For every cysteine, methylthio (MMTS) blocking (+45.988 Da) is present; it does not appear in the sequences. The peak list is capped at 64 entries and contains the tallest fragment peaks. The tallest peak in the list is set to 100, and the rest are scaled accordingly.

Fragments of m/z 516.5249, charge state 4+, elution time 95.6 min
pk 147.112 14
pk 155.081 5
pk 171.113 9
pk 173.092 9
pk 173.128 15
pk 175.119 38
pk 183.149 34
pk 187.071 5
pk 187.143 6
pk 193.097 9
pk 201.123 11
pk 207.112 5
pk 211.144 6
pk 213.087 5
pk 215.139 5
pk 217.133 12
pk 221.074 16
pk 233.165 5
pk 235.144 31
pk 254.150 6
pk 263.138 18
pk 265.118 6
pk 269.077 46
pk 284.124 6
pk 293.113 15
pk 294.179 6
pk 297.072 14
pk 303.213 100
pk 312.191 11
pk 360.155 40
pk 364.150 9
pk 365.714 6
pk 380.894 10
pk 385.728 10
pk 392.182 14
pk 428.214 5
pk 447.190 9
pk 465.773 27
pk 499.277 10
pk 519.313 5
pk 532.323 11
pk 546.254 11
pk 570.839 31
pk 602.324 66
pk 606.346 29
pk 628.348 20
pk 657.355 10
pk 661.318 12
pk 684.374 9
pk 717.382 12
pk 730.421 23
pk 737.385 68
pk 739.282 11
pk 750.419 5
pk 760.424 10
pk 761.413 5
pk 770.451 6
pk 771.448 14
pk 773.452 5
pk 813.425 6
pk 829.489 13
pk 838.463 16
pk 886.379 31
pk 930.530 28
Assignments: y1 at 175.12; y2 at 303.21; y5 at 602.32; y6 at 730.42; y6++ at 365.71; y7 at 829.49; y8 at 930.53; y8++ at 465.77; y10++ at 570.84; y10+++ at 380.89; y11++ at 628.35; y13++ at 750.42; b2 at 263.14; b3 at 392.18; b6 at 661.32; b5-H2O at 546.25; a2 at 235.14; int. AT-H2O at 155.08; int. AT at 173.09; int. TV-CO at 173.13; int. PI-CO at 183.15; int. IT-CO at 187.14; int. TV at 201.12; int. PI at 211.14; int. DP at 213.09; int. IT at 215.14; int. YE-CO at 265.12; int. YE at 293.11; int. PIT-H2O at 294.18; int. PIT at 312.19; int. PFD at 360.16; int. YEA at 364.15; int. KPSD at 428.21
Putative peptide: VYEATPFDPITVKPSDKR
Certainty: very strong
Next best: none
Chemical formula: C94H147N23O29 | Backbone bonds with an ion: 12 of 17 | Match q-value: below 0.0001 | Organism: Saccharomyces cerevisiae | Observed mass: 2062.070 Da | Order not fixed by the main ion series: V1-Y2, A4-T5, P9-I10, P14-D16

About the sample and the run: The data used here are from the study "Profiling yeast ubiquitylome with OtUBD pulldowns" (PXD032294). Organism(s): Saccharomyces cerevisiae. Recorded for this sample: material: whole cell lysate, affinity pulldown eluate; medium: YPD; time: mid-exponential phase. Proteolysis was carried out with trypsin. Tandem mass spectra were obtained on Q Exactive.